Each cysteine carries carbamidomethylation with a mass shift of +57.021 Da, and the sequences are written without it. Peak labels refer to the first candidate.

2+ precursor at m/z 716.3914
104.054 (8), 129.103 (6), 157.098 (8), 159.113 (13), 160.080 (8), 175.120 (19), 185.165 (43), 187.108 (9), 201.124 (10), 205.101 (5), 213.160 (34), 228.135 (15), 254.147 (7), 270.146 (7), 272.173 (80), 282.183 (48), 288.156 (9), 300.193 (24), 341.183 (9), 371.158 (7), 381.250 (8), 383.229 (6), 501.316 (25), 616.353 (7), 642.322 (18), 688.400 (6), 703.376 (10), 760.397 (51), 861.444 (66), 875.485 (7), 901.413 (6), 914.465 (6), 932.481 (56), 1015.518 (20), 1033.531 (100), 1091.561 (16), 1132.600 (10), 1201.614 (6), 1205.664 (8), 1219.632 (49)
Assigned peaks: y1 +R 175.120; y5 501.316; y7 +SD 703.376; y8 +G 760.397; y9 +T 861.444; y10 +A 932.481; y11 +T 1033.531; y12 +V 1132.600; y13 +S 1219.632; b2 +VL 213.160; b3 +S 300.193; y10-H2O 914.465; y11-H2O 1015.518; y13-H2O 1201.614; b3-H2O 282.183; b4-H2O 381.250; a2 185.165; SV-CO internal 159.113; SV internal 187.108; LS internal 201.124; SVT-H2O internal 270.146; SVT internal 288.156
Sequence: VLSVTATGSDLAAAR
Posterior probability: 99%
Also possible: nothing close
Calculated monoisotopic mass: 1430.7729 Da
Error: -3.3 ppm
Matched intensity: 74%
Cleavages seen: 9 of 14
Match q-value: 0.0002
Neutral mass: 1430.768 Da
Order not shown by the fragments: V1-L2, S9-D10, L11-A14

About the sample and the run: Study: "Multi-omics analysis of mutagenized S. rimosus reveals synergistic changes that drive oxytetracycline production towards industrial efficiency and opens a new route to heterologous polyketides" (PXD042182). Organism of origin: Streptomyces rimosus subsp. rimosus. Sample conditions: material: cells. Protease for the digest: trypsin. Instrument | Q Exactive HF. These are deconvoluted peaks, so an ion of higher charge, the precursor included, can appear at its 1+ m/z.